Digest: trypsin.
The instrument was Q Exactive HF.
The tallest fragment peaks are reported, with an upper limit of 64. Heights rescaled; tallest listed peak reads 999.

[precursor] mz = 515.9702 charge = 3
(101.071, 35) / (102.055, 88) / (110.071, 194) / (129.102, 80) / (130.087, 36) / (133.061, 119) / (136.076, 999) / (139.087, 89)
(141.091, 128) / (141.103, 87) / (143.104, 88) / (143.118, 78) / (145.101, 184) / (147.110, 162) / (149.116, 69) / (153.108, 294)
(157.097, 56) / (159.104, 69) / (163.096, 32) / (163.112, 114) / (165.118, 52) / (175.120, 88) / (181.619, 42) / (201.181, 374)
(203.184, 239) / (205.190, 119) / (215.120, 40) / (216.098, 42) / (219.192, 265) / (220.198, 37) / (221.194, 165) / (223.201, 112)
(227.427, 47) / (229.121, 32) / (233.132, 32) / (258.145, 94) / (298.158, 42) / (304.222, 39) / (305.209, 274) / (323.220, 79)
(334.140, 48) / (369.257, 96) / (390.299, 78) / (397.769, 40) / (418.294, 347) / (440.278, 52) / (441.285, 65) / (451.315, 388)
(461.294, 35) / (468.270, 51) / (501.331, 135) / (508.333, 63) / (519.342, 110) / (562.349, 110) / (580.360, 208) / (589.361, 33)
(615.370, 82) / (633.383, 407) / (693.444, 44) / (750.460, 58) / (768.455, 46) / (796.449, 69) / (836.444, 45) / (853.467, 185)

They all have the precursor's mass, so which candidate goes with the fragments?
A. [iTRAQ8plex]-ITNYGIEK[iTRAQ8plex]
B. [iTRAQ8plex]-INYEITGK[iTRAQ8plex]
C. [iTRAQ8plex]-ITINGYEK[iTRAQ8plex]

Candidate A.

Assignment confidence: 99%
Peak labels: Imm-Y = 136.076, b3 = 633.383, y1 = 451.315, b1 = 418.294, tag ion = 305.209, y2 = 580.360, b5 = 853.467, b2-H2O = 501.331, y2-H2O = 562.349, b2 = 519.342, Imm-E = 102.055, b3-H2O = 615.370, a1 = 390.299, b4 = 796.449, y4 = 750.460, a4 = 768.455, b5-NH3 = 836.444, y3 = 693.444, internal-TN = 216.098